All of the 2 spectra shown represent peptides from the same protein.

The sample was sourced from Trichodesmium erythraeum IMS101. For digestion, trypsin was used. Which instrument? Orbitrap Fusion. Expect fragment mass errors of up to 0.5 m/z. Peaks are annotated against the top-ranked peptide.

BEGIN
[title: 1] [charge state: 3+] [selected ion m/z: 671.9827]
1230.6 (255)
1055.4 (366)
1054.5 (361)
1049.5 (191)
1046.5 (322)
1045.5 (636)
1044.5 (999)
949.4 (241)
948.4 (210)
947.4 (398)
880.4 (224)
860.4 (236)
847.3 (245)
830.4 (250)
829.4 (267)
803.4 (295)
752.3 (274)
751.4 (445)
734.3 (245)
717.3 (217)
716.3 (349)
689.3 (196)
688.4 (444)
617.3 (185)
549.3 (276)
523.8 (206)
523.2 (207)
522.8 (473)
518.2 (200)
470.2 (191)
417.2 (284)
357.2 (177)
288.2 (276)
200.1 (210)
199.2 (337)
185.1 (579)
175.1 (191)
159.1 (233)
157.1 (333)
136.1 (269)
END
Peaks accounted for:
549.3 → y5
751.4 → y7 +TT
880.4 → y8 +E
1054.5 → y10 +SS
159.1 → b2 +TG
288.2 → b3 +E
518.2 → b5 +TE
734.3 → b7 +SE
847.3 → b8 +L
949.4 → y9-H2O
716.3 → b7-H2O
829.4 → b8-H2O
752.3 → y7 iso1
Proposed peptide: TGETESELLSSETTSDLSK 99%

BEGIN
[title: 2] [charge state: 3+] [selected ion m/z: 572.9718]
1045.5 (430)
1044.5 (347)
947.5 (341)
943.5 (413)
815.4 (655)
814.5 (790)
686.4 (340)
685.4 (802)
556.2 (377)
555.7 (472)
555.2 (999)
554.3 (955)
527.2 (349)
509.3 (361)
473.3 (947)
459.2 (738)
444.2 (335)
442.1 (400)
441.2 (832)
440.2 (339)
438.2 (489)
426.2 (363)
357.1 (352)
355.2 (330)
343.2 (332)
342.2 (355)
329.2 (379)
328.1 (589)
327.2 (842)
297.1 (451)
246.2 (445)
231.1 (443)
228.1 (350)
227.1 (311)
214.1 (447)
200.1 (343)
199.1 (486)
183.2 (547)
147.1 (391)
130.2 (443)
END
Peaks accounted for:
147.1 → y1 +K
246.2 → y2 +V
473.3 → y4 +NI
685.4 → y6 +LV
814.5 → y7 +E
943.5 → y8 +E
1044.5 → y9 +T
459.2 → b4
327.2 → b3-H2O
441.2 → b4-H2O
686.4 → y6 iso1
Proposed peptide: QSENITTEELVNIVK 99%

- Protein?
  Ycf66-like protein (Tery_3901, Q10XT8).

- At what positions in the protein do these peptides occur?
  QSENITTEELVNIVK (135-149), TGETESELLSSETTSDLSK (150-168).

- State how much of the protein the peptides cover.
  The protein has 382 residues and they cover 34 of them (9%).